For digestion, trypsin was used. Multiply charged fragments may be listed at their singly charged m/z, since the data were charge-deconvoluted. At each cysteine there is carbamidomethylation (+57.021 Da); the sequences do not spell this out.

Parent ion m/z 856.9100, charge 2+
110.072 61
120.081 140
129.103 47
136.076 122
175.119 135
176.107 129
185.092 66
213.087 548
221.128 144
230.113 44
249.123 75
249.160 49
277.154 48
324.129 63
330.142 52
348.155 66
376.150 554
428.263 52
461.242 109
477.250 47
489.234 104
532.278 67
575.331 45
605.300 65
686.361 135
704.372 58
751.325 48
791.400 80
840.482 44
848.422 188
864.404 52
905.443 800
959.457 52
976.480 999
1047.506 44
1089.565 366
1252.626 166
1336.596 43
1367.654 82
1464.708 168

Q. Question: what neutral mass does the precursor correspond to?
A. Multiplying (m/z − 1.00728) by 2 gives a neutral mass of 1711.805 Da.

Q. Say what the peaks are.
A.
y1: 175.12
y5: 605.30
y6: 704.37
y7: 791.40
y8: 848.42
y9: 905.44
y10: 976.48
y11: 1089.57
y12: 1252.63
y13: 1367.65
y14: 1464.71
b2: 249.12
y6-H2O: 686.36
y10-NH3: 959.46
a2: 221.13
int. PD-CO: 185.09
int. PD: 213.09
int. YL-CO: 249.16
int. YL: 277.15
int. QNS: 330.14
int. PDY: 376.15
int. PDYL: 489.23
F immonium: 120.08
Y immonium: 136.08

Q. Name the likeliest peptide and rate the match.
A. FTPDYLAGGSVQNSTR
Certainty: strong, 90%

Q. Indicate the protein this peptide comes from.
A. Adenosine kinase (LOC118271573, A0A9R0D7Q2, Spodoptera frugiperda), residues 65 to 80 (other genes whose proteins hold it: 1).

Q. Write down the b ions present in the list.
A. b2.

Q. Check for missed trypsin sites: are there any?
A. No missed cleavages.